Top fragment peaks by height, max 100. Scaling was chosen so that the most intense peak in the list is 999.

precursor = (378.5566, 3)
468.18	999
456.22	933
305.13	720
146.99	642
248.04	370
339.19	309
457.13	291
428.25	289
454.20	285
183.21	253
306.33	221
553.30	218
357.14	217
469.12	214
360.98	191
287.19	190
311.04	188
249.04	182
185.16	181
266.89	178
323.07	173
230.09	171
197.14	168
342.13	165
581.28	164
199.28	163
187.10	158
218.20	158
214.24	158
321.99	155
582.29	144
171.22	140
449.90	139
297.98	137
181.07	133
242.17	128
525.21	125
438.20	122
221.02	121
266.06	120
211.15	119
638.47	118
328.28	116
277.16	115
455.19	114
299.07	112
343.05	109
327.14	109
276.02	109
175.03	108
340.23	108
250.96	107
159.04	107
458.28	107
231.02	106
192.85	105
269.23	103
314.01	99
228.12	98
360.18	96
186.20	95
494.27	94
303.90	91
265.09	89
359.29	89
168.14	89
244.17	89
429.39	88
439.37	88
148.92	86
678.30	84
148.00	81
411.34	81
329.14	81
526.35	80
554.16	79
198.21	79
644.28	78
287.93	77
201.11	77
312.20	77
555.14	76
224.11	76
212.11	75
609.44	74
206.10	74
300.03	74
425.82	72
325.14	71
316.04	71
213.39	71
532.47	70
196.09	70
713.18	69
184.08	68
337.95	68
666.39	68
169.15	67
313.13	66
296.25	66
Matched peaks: y1 146.99, y2 248.04, y3 305.13, y4 468.18, y5 581.28, y6 678.30, b2 242.17, b3 357.14, b4 456.22, b5 553.30, b5++ 277.16, b6 666.39, y2-H2O 230.09, b2-H2O 224.11, b3-H2O 339.19, b9++ or y9-H2O++ 494.27, b4 M+1 457.13, y4 M+1 469.12, b5 M+1 554.16
Candidate sequences: {"KLDVPIYGTK": "99%"}
Theoretical neutral mass: 1132.6492 Da; Cleavages seen: 8 of 9

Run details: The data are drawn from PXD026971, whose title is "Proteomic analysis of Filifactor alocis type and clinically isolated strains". Sample organism: Filifactor alocis. Digestion enzyme: trypsin. Acquired on Orbitrap Fusion with HCD. Fragment m/z values are accurate only to about 0.5.